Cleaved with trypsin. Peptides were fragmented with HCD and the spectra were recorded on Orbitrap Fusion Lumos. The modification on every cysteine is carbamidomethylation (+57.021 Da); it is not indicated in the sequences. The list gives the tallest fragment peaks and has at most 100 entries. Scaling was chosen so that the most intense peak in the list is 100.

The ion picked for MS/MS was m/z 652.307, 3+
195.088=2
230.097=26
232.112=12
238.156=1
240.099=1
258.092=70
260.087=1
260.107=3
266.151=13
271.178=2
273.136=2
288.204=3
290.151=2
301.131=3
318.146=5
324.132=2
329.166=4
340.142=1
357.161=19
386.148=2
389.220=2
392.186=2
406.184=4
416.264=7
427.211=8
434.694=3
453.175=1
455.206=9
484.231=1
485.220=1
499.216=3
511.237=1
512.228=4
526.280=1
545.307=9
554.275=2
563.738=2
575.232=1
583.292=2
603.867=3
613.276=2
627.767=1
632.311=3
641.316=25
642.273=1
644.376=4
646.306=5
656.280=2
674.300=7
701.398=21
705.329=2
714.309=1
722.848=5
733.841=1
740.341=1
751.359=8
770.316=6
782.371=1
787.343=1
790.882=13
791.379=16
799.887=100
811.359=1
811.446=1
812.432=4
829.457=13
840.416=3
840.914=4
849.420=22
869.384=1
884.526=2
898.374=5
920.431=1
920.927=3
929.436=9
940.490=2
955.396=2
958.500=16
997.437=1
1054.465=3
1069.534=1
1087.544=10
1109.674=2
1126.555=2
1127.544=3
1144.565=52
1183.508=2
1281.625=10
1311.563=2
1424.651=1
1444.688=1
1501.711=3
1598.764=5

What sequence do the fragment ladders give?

Neutral mass 1953.899 Da (precursor m/z 652.307, 3+).

y ions in order from the C-terminus, measured from water plus a proton (19.018):
y2 288.204: +269.186 = possibly L/I + R (order not shown)
y3 416.264: +128.060 = Q
y4 545.307: +129.043 = E
y5 644.376: +99.069 = V
y6 701.398: +57.022 = G
y7 829.457: +128.059 = Q
y8 958.500: +129.043 = E
y9 1087.544: +129.044 = E
y10 1144.565: +57.021 = G
y11 1281.625: +137.060 = H
y12 1444.688: +163.063 = Y
y13 1501.711: +57.023 = G
y14 1598.764: +97.053 = P
Spacing between the final y ion and MH+: 356.14 = an unread stretch

For the b series, read from the N-terminus and start from a proton (1.007):
b2 258.092: +257.085 = possibly C(+57.02) + P, or E + Q (order not shown)
b3 357.161: +99.069 = V
b5 511.237: +154.076 = possibly G + P (order not shown)
b6 674.300: +163.063 = Y
b7 811.359: +137.059 = H

Sequence with mass gaps: [gap 257.085]VPGYHGEEQGVEQ[gap 269.186].

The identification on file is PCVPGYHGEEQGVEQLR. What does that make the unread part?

PC(cam) weighs 257.083, for the gap of 257.085.
LR weighs 269.185, for the gap of 269.186.
Whole peptide: calculated 1953.900 Da, measured 1953.899.

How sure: secure, 99%
Labelled peaks: 195.088 [internal-HG]; 230.097 [a2]; 232.112 [internal-CV-28]; 258.092 [b2]; 260.107 [internal-CV]; 271.178 [y2-17]; 273.136 [internal-YH-28]; 288.204 [y2]; 301.131 [internal-YH]; 318.146 [internal-PGY]; 324.132 [internal-HGE]; 329.166 [a3]; 357.161 [b3]; 406.184 [b7^2]; 416.264 [y3]; 434.694 [b8^2]; 453.175 [internal-HGEE]; 455.206 [internal-PGYH]; 499.216 [b9^2]; 511.237 [b5]; 512.228 [internal-PGYHG]; 545.307 [y4]; 563.738 [b10^2]; 627.767 [b11^2]; 632.311 [y11-18^2]; 641.316 [y11^2]; 644.376 [y5]; 646.306 [parent-18^3]; 656.280 [b12^2]; 674.300 [b6]; 701.398 [y6]; 722.848 [y12^2]; 751.359 [y13^2]; 790.882 [y14-18^2]; 791.379 [y14-17^2]; 799.887 [y14^2]; 811.359 [b7]; 811.446 [y7-18]; 812.432 [y7-17]; 829.457 [y7]; 840.416 [y15-18^2]; 840.914 [y15-17^2]; 849.420 [y15^2]; 920.431 [y16-18^2]; 920.927 [y16-17^2]; 929.436 [y16^2]; 940.490 [y8-18]; 958.500 [y8]; 1069.534 [y9-18]; 1087.544 [y9]; 1126.555 [y10-18]; 1127.544 [y10-17]; 1144.565 [y10]; 1281.625 [y11]; 1444.688 [y12]; 1501.711 [y13]; 1598.764 [y14]